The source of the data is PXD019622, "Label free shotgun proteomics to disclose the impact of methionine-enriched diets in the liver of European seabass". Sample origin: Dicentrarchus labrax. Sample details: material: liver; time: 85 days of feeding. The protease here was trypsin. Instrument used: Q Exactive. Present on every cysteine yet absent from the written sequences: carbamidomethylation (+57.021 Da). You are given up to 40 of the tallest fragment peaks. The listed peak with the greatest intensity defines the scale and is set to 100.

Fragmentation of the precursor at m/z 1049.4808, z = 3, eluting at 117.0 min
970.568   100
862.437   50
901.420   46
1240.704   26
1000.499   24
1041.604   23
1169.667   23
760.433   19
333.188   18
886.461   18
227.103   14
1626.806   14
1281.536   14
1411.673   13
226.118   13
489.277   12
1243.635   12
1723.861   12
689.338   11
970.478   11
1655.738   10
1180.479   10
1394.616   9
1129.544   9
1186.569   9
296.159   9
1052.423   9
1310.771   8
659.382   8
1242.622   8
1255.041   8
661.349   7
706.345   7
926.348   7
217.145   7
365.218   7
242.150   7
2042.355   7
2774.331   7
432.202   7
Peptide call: MVPENGAFNSPFSLDEPQWVPDKECPR
How sure: 90%
PTMs: only the fixed ones; Formula: C139H204N36O44S2; Calculated mass: 3145.4274 Da; Precursor error: -2.2 ppm; Cleavages seen: 7 of 26; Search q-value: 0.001; From protein: Zinc finger FYVE-type containing 21 (zfyve21, A0A8P4K755)
Fragment annotation: y3 at 432.202, y5 at 689.338, y11(2+) at 706.345, y7 at 901.420, y8 at 1000.499, y9 at 1186.569, y11 at 1411.673, y13 at 1655.738